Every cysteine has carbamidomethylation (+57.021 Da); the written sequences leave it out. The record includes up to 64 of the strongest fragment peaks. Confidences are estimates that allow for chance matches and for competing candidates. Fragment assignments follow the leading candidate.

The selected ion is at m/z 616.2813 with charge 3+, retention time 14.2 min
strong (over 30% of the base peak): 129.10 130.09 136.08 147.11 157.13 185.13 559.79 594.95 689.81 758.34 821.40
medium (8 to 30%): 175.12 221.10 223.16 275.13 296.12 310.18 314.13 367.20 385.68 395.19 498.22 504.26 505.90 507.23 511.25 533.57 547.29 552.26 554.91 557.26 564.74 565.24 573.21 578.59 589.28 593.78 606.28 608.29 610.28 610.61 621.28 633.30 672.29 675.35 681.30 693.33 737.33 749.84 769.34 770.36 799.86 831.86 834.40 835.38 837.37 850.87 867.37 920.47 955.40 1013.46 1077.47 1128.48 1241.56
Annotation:
y1 +K: 147.11
y2 +Y: 310.18
y3 +G: 367.20
y4 +H: 504.26
y5 +E: 633.30
y6 +H: 770.36
y6(2+): 385.68
y8 +EN: 1013.46
y8(2+): 507.23
y9 +D: 1128.48
y9(2+): 564.74
y10 +I: 1241.56
y10(2+): 621.28
y11(2+) +H: 689.81
y12(2+) +H: 758.34
y12(3+): 505.90
y13(2+) +M(ox): 831.86
y13(3+): 554.91
y14(2+) +A: 867.37
y14(3+): 578.59
b2 +LA: 185.13
b5 +M(ox)HH: 606.28
b7 +ID: 834.40
b9 +EN: 1077.47
b11(2+) +HE: 672.29
b13(2+) +HG: 769.34
b14(2+) +Y: 850.87
y1-H2O: 129.10
y1-NH3: 130.09
y8-H2O(2+): 498.22
y11-NH3(2+): 681.30
y12-NH3(2+): 749.84
y13-CH4SO(2+): 799.86
y14-CH4SO(2+): 835.38
a2: 157.13
precursor-CH4SO(3+): 594.95
precursor-H2O(3+): 610.28
precursor-NH3(3+): 610.61
internal HH: 275.13
immonium Y: 136.08
Likeliest peptide: LAM(ox)HHIDENHEHGYK - 0.99
Calculated monoisotopic mass: 1845.8217 Da | Matched intensity: 68% | Protein: Cystatin fetuin-A-type domain-containing protein (ahsg1, A0A8P4FWC9) | Protein positions: 39-53 | Order not fixed by the main ion series: E8-N9

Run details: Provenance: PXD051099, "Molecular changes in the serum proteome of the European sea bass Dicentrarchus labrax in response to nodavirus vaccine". Sample from Dicentrarchus labrax. Experimental condition: material: blood serum. Proteins were subjected to digestion with trypsin. Acquisition instrument: Orbitrap Exploris 480.